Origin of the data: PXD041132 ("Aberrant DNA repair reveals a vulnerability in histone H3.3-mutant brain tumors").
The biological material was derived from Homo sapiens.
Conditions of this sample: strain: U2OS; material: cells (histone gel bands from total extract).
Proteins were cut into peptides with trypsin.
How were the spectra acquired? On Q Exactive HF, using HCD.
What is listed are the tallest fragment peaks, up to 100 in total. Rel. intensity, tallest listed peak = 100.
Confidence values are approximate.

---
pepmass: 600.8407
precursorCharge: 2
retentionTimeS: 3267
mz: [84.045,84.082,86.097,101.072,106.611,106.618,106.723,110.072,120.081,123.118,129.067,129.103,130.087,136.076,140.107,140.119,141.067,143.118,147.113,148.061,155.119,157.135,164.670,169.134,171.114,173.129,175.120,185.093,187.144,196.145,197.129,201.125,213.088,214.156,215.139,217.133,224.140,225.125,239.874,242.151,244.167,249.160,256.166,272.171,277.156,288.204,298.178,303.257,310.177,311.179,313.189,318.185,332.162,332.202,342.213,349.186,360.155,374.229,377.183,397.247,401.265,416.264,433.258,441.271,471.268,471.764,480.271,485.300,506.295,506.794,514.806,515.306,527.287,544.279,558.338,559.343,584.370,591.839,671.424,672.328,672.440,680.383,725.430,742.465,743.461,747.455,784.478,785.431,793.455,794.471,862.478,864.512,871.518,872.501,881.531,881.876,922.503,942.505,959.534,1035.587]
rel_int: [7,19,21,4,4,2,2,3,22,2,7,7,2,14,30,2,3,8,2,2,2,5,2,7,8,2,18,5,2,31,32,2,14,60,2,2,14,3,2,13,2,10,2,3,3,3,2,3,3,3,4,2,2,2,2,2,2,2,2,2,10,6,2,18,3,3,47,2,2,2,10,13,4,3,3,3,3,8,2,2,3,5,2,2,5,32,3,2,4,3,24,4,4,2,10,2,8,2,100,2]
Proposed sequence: QLPDFK[+56.0262]QIR, 0.90
Mods: propionylation on K6; Molecular formula: C55H89N15O15; Monoisotopic mass: 1199.6663 Da; Share of listed intensity explained: 52%; Cleavages seen: 6 of 8; Taxon: Homo sapiens; Measured neutral mass: 1199.667 Da; Order not fixed by the main ion series: Q1-L2, F5-K6
Annotation: 84.045 [Imm-Q-NH3] | 86.097 [Imm-L/I] | 101.072 [a(1)] | 120.081 [Imm-F] | 175.120 [y(1)] | 185.093 [PD-CO internal] | 213.088 [PD internal] | 214.156 [a(2)] | 224.140 [b(2)-H2O] | 225.125 [b(2)-NH3] | 242.151 [b(2)] | 288.204 [y(2)] | 313.189 [K[+56.0262]Q internal] | 360.155 [PDF internal] | 374.229 [y(5)^2+] | 416.264 [y(3)] | 471.268 [y(7)-H2O^2+] | 480.271 [y(7)^2+] | 544.279 [PDFK[+56.0262] internal] | 591.839 [parent-H2O^2+] | 747.455 [y(5)] | 862.478 [y(6)] | 942.505 [y(7)-NH3] | 959.534 [y(7)]